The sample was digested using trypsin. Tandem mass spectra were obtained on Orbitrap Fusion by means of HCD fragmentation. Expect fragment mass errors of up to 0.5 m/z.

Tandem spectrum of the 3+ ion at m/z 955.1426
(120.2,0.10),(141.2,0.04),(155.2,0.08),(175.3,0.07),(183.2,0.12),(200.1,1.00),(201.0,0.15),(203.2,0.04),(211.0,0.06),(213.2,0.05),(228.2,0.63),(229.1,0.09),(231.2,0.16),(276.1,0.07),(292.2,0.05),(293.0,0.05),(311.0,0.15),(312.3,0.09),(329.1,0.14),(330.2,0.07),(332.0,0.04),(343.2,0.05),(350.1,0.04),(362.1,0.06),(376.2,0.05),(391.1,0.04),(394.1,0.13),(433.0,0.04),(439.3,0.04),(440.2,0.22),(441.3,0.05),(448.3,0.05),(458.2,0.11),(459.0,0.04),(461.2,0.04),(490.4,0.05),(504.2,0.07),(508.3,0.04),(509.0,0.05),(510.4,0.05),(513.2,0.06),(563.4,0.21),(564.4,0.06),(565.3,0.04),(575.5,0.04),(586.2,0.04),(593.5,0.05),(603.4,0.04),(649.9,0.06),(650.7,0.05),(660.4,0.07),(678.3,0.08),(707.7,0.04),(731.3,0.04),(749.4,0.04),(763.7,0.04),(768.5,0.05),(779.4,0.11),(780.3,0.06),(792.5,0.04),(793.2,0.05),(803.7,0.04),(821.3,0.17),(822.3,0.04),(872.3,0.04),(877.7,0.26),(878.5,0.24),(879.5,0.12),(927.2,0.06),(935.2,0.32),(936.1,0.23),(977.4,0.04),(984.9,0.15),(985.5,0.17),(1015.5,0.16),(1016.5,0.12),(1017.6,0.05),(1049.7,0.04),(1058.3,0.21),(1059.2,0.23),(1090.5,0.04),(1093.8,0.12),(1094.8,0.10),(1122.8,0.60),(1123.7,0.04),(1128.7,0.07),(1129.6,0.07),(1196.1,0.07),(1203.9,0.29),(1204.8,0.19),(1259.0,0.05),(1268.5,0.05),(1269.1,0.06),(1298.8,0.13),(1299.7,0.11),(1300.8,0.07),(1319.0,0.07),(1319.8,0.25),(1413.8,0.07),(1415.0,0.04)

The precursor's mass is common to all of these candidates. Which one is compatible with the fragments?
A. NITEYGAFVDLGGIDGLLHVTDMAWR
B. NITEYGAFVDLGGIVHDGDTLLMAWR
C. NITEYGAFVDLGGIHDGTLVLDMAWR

A - NITEYGAFVDLGGIDGLLHVTDMAWR.

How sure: 99%
Peak identities:
| m/z | ion |
|---|---|
| 175.3 | y1 |
| 563.4 | y4 |
| 779.4 | y6 |
| 878.5 | y7 |
| 1015.5 | y8 |
| 508.3 | y8++ |
| 1128.7 | y9 |
| 1298.8 | y11 |
| 649.9 | y11++ |
| 1413.8 | y12 |
| 792.5 | y14++ |
| 821.3 | y15++ |
| 877.7 | y16++ |
| 935.2 | y17++ |
| 1058.3 | y19++ |
| 1203.9 | y22++ |
| 228.2 | b2 |
| 329.1 | b3 |
| 458.2 | b4 |
| 749.4 | b7 |
| 343.2 | y2-H2O |
| 1319.8 | b13-H2O |
| 200.1 | a2 |
| 440.2 | b4-H2O or y7++ |
| 984.9 | y18++ or b19-H2O++ |
| 1093.8 | y20++ or b21++ |
| 120.2 | imm(F) |
| 459.0 | b4 isotope |
| 564.4 | y4 isotope |
| 780.3 | y6 isotope |
| 879.5 | y7 isotope |
| 1016.5 | y8 isotope |
| 1299.7 | y11 isotope |
| 1415.0 | y12 isotope |